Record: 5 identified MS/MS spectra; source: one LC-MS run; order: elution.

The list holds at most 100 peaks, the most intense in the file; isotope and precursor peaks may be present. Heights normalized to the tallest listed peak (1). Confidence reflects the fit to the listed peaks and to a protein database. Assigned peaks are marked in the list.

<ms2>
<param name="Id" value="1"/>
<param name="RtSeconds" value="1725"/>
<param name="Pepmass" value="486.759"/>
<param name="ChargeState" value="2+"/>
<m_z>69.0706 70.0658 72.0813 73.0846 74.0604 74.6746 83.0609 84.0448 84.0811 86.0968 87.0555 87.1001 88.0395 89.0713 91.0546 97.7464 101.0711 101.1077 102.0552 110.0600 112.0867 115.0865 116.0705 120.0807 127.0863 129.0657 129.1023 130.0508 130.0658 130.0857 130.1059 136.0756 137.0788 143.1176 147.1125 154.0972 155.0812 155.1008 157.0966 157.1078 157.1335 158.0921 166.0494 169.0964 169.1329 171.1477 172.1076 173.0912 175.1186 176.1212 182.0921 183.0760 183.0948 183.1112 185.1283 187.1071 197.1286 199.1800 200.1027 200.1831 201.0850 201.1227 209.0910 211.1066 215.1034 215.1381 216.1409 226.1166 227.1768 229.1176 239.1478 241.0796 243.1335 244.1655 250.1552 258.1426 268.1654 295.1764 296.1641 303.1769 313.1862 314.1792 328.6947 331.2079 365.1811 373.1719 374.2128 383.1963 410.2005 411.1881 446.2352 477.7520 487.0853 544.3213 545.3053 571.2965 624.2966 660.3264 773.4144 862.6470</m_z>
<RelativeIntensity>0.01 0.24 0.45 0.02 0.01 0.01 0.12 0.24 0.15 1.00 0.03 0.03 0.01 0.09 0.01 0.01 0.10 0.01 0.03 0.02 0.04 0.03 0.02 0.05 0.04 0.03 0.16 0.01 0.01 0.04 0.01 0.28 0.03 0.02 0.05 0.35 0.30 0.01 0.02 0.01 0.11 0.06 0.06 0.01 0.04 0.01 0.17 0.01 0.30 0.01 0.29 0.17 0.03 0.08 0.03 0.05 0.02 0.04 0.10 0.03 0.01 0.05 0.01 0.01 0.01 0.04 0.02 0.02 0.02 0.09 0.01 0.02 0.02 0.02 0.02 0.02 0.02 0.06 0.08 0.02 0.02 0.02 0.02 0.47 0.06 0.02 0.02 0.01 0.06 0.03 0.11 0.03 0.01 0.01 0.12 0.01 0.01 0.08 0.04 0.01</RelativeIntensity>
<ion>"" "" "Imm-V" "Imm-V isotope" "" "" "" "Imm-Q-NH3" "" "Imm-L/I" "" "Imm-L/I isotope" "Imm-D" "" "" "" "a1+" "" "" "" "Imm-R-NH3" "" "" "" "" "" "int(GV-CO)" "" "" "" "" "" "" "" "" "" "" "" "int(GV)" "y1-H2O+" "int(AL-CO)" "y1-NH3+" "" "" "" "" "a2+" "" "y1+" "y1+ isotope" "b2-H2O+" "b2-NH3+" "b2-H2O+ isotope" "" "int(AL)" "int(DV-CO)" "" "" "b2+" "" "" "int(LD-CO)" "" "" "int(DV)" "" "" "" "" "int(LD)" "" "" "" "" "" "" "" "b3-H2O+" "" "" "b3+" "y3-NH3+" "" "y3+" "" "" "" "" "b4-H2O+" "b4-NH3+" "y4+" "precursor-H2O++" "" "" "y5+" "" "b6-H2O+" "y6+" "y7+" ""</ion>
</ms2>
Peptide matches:
  QALDVDGVR (confidence 99%)
PTMs: none | Cleavages seen: 6 of 8 | Neutral mass: 971.503 Da

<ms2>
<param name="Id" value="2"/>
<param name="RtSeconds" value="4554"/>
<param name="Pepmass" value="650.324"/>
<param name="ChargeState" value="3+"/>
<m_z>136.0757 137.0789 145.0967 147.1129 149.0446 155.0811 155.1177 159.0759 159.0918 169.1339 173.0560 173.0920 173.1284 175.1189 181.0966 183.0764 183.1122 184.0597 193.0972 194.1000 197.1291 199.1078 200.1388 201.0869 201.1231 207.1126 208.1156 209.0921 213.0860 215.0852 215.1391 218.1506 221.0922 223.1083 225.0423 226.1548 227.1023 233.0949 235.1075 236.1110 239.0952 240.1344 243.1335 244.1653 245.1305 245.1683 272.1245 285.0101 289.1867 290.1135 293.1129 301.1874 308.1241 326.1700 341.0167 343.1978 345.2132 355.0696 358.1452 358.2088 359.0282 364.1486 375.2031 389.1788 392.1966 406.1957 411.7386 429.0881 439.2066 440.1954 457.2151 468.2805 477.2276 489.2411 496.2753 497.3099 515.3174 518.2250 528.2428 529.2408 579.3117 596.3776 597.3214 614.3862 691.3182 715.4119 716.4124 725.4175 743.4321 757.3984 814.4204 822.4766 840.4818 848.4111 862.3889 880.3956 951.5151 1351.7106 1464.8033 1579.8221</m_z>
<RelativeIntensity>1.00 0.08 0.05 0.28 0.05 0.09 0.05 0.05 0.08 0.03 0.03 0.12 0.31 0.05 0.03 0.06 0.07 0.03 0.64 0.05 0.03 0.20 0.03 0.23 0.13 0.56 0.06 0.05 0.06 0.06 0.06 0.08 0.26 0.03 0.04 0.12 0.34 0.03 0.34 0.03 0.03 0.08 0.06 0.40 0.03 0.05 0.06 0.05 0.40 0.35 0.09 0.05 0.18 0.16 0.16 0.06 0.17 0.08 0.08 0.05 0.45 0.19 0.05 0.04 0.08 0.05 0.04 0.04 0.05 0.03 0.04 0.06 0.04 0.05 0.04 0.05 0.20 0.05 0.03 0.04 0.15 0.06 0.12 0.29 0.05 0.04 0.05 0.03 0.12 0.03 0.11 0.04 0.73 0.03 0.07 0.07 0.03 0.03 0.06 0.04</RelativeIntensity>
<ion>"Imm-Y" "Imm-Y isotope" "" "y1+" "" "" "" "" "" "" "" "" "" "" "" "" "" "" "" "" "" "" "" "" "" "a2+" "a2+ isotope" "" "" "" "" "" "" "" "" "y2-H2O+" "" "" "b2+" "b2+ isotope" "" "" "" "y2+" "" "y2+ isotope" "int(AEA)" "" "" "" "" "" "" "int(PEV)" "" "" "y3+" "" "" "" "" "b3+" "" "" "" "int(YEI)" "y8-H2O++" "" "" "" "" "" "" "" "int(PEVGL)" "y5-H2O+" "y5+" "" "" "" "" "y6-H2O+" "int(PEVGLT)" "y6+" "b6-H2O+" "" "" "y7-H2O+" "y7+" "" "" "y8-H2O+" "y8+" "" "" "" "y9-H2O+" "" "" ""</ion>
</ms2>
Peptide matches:
  AYEIMTAEAEPEVGLTPK (confidence 99%)
PTMs: none | Cleavages seen: 9 of 17 | Neutral mass: 1947.950 Da

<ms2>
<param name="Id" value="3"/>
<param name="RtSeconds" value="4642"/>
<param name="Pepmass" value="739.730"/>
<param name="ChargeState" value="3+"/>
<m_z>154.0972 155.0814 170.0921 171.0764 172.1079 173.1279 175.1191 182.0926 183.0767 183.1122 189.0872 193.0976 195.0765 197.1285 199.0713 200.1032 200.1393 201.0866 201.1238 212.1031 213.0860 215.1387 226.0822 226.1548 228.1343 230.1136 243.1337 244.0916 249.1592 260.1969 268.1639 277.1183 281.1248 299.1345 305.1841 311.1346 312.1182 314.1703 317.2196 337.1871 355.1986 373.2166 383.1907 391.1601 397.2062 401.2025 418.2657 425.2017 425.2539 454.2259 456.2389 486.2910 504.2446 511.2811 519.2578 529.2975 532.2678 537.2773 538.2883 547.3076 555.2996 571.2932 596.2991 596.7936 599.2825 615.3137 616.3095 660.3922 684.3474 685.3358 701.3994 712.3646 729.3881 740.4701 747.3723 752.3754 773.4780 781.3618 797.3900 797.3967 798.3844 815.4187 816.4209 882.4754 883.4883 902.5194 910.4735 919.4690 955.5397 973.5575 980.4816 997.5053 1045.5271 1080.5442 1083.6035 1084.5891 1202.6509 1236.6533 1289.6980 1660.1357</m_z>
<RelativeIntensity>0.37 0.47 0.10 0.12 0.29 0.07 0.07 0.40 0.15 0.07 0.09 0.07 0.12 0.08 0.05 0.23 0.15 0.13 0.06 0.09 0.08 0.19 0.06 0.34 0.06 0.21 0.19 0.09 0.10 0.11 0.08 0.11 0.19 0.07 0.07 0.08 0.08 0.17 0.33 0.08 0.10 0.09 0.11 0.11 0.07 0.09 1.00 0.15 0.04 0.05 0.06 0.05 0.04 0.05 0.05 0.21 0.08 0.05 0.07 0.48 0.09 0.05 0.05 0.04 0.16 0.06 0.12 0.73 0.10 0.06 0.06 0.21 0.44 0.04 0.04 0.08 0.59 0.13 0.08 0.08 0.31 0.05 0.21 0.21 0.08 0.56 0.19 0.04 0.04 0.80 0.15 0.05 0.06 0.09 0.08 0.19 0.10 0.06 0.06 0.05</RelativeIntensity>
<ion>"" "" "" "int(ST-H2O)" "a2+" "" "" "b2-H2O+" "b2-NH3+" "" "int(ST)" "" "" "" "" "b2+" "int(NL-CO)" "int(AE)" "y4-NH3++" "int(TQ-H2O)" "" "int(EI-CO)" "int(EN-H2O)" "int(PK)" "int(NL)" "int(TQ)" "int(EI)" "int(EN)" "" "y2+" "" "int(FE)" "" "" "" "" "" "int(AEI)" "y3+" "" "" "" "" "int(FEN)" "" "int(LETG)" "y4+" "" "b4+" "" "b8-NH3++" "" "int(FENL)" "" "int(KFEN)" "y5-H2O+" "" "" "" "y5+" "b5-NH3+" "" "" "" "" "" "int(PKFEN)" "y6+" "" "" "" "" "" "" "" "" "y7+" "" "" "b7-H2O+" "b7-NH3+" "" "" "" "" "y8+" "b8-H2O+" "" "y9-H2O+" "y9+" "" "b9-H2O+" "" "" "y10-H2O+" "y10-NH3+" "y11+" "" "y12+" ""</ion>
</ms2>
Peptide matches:
  QAPKFENLSTQAEILETGIK (confidence 99%)
PTMs: none | Cleavages seen: 12 of 19 | Neutral mass: 2216.168 Da

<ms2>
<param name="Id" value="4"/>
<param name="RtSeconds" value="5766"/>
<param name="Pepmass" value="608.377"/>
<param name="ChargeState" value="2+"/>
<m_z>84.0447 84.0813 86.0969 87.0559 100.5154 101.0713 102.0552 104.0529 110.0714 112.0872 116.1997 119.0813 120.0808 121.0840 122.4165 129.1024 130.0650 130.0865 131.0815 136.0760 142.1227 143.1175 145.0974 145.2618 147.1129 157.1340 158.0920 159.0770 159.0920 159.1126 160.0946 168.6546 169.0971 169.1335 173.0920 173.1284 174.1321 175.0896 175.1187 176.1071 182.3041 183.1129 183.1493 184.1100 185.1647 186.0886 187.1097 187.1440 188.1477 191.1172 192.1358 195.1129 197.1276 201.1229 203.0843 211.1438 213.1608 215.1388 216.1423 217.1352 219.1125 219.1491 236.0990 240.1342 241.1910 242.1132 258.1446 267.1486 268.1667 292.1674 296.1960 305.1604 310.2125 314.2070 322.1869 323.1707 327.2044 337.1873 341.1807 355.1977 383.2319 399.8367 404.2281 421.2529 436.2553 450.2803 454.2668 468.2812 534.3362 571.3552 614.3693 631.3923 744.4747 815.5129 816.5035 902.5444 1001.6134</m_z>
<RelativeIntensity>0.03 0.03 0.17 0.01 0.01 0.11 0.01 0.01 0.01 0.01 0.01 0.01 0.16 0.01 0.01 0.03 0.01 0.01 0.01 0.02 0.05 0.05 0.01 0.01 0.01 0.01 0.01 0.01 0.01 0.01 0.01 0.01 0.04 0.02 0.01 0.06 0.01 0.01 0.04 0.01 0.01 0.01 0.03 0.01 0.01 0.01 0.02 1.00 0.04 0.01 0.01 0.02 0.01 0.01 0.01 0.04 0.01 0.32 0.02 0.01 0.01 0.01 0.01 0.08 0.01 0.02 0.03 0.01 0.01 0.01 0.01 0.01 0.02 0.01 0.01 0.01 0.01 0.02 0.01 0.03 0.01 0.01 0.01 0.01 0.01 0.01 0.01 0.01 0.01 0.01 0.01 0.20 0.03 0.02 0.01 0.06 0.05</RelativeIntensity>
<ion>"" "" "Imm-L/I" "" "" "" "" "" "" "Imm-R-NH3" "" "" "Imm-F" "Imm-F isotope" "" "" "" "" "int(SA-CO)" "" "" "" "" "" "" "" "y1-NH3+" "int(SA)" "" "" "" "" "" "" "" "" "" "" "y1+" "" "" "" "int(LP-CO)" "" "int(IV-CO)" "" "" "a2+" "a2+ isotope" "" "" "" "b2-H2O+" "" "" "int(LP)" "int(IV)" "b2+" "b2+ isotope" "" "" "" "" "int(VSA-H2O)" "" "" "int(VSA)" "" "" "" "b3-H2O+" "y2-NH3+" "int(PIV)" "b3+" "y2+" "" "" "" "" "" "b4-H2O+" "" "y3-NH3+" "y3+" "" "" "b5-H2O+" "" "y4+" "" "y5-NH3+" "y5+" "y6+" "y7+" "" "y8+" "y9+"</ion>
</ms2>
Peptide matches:
  TIVSALPIVFR (confidence 99%)
PTMs: none | Cleavages seen: 9 of 10 | Neutral mass: 1214.739 Da

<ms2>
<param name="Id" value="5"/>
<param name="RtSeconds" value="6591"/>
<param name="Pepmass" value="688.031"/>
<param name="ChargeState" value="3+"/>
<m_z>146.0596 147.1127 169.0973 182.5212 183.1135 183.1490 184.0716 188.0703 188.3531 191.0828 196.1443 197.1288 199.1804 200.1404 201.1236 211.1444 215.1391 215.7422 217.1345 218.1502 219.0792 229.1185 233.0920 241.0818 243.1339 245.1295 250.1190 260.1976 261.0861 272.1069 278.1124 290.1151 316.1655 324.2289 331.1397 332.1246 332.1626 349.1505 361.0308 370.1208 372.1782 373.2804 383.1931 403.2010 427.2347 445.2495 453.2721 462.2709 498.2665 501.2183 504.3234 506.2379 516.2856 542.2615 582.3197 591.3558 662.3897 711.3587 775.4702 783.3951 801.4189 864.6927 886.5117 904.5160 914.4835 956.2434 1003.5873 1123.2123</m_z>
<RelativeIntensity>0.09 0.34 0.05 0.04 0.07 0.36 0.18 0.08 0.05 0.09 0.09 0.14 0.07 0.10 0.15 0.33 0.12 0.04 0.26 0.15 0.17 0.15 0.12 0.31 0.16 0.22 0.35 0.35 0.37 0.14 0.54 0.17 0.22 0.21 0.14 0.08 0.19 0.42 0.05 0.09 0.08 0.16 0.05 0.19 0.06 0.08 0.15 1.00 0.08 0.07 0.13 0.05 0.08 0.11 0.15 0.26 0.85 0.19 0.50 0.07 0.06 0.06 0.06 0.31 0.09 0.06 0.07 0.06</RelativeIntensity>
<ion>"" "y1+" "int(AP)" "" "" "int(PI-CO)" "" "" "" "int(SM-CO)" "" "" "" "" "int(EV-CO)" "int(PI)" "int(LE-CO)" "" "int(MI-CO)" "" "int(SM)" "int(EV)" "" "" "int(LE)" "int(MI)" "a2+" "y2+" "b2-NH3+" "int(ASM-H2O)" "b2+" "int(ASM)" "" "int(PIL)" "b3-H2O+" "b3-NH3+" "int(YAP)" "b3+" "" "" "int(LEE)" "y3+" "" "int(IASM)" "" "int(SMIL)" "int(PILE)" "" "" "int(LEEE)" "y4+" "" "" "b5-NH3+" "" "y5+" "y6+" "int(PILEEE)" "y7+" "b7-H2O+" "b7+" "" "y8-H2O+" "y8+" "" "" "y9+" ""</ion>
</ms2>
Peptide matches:
  NYAPILEEEVEIASMILK (confidence 99%)
PTMs: none | Cleavages seen: 12 of 17 | Neutral mass: 2061.071 Da

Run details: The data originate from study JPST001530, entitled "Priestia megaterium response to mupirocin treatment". Sample origin: Priestia megaterium NBRC 15308 = ATCC 14581. Recorded for this sample: strain: NBRC 15308 (ATCC 14581). The proteins had been digested by trypsin. MS/MS acquired on Q Exactive.